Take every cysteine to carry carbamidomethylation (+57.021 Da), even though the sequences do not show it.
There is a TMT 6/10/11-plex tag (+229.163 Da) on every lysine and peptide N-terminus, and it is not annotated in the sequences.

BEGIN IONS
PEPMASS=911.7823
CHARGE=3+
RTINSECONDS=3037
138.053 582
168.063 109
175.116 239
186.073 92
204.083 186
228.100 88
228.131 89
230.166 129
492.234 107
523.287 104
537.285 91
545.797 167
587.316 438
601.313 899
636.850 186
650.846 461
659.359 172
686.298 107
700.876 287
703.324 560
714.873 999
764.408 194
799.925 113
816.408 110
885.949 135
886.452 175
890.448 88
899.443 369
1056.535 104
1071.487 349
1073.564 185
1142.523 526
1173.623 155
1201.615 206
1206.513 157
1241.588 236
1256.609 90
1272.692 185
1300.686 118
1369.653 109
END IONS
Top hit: EIRESTGAQVQVAGDM[Oxidation]LPNSTER
Confidence in the match: secure, 99%
Mods: oxidation on M16
Molecular formula: C109[13C]4H190N33[15N]O42S
Monoisotopic mass: 2732.3602 Da
Bond coverage: 11 of 22
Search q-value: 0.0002
Residues the ladder does not order: E1-A8, G14-D15, P18-N19, S20-E22
Peak assignments:
175.116	y1
492.234	y4
703.324	y6
816.408	y7
1206.513	y11
1073.564	b8
537.285	b8++
1201.615	b9
601.313	b9++
1300.686	b10
650.846	b10++
714.873	b11++
764.408	b12++
799.925	b13++
885.949	b15++
686.298	y6-NH3
899.443	y8-CH4SO
1071.487	y10-CH4SO
1142.523	y11-CH4SO
1241.588	y12-CH4SO
1369.653	y13-CH4SO
1056.535	b8-NH3
1173.623	a9
1272.692	a10
890.448	parent-CH4SO+++
228.131	internal-QV
230.166	intact tag
886.452	b15++ iso1

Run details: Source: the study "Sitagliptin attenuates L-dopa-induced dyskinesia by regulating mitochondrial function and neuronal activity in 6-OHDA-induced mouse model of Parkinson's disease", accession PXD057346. The sample was prepared from Mus musculus. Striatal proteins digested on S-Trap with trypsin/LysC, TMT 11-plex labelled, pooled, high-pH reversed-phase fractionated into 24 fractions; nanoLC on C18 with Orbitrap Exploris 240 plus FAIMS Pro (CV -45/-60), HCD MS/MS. Conditions of this sample: run type: fraction series; material: striatum; mixed conditions: vehicle + L-dopa and sitagliptin + L-dopa; fraction: fraction 07. The protein sample was treated with trypsin for digestion. These are HCD spectra acquired on Orbitrap Exploris 240.